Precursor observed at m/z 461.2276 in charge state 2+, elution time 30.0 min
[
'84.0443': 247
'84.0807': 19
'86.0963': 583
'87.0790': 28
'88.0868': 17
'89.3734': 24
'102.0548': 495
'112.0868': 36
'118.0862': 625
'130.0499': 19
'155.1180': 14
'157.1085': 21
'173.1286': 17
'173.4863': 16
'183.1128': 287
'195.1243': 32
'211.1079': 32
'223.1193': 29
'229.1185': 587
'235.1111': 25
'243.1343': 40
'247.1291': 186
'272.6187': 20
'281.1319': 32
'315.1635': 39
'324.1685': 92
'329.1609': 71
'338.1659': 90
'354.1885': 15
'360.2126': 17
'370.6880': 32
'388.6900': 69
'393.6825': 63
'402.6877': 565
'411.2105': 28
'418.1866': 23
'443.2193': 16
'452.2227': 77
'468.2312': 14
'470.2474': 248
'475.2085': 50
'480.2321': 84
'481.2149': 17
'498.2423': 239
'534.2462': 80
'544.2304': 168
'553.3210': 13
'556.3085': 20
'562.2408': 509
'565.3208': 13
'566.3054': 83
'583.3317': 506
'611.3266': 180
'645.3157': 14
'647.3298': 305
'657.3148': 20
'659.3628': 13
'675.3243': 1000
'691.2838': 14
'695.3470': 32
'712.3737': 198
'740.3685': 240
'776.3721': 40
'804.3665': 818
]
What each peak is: 118.0862 (y1 +V), 247.1291 (y2 +E), 360.2126 (y3 +I), 418.1866 (b4), 475.2085 (b5 +G), 562.2408 (b6 +S), 675.3243 (b7 +I), 338.1659 (b7^2+), 804.3665 (b8 +E), 402.6877 (b8^2+), 229.1185 (y2-H2O), 354.1885 (b4-CH4SO), 411.2105 (b5-CH4SO), 498.2423 (b6-CH4SO), 544.2304 (b6-H2O), 272.6187 (b6-H2O^2+), 611.3266 (b7-CH4SO), 657.3148 (b7-H2O), 329.1609 (b7-H2O^2+), 740.3685 (b8-CH4SO), 393.6825 (b8-H2O^2+), 534.2462 (a6), 647.3298 (a7), 776.3721 (a8), 452.2227 (parent-H2O^2+), 243.1343 (internal IE), 315.1635 (internal GGSI), 84.0443 (Imm-E-H2O), 86.0963 (Imm-L/I), 102.0548 (Imm-E), 112.0868 (Imm-R-NH3)
Top candidate: RM[Oxidation]GGGSIEV
Match probability: 99%
Chemical formula: C36H64N12O14S | Calculated monoisotopic mass: 920.4386 Da | Bonds covered: 5 of 8 | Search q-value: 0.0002 | Organism: Homo sapiens

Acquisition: The sample material stems from Homo sapiens. Sample conditions: run type: fraction series; strain: SK-N-MC expressing HLA-A*02:01; material: cells; health: Ewing sarcoma; treatment: interferon gamma; dose: 100 IU/mL; time: 24 h; extract: HLA class I peptides (bb7.2 immunoprecipitation); fraction: 4. Digestion: none; peptides measured without protease treatment. The fragmentation method was HCD, and the measurements were made on Orbitrap Fusion.